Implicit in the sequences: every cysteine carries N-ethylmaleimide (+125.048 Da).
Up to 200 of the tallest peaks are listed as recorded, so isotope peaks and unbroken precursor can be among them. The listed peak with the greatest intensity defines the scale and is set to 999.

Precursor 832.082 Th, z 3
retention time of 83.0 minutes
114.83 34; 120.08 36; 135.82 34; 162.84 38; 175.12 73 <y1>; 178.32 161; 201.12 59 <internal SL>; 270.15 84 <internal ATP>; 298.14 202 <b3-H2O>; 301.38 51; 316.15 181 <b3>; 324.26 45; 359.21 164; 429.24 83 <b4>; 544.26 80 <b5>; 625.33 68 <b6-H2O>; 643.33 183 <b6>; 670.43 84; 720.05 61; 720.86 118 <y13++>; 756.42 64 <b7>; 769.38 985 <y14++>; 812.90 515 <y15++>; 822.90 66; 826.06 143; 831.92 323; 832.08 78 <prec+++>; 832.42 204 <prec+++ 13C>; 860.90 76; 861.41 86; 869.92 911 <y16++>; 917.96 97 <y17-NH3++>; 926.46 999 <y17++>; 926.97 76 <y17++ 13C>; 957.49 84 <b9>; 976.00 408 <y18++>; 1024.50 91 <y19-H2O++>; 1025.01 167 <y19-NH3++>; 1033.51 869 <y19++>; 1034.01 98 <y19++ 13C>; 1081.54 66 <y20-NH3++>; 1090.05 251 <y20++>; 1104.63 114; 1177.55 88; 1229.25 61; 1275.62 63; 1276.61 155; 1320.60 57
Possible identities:
  DSLIDVLNSPPPWSNGDATPSRR, probability 90%
Modifications: none; Calculated mass: 2493.2248 Da; Intensity explained: 79%; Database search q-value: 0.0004; Protein: BY PROTMAP: gi|647403152|emb|CDR49310.1| RHTO0S25e00980g1_1 [Rhodosporidium toruloides] (FGENESH: predicted gene_9.391, A0A0K3CHP5); Location: 474-496; Taxon: Rhodotorula toruloides; Neutral mass: 2493.224 Da; Order taken from the database: D1-L3, P11-R22

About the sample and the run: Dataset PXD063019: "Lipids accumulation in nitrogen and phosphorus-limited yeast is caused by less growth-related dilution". Organisms in this study: Yarrowia lipolytica and Rhodotorula toruloides. Recorded for this sample: strain: IFO0880; material: cells; method: label-free data-dependent acquisition, Orbitrap Fusion Lumos. Digested with trypsin. The experiment used HCD for fragmentation.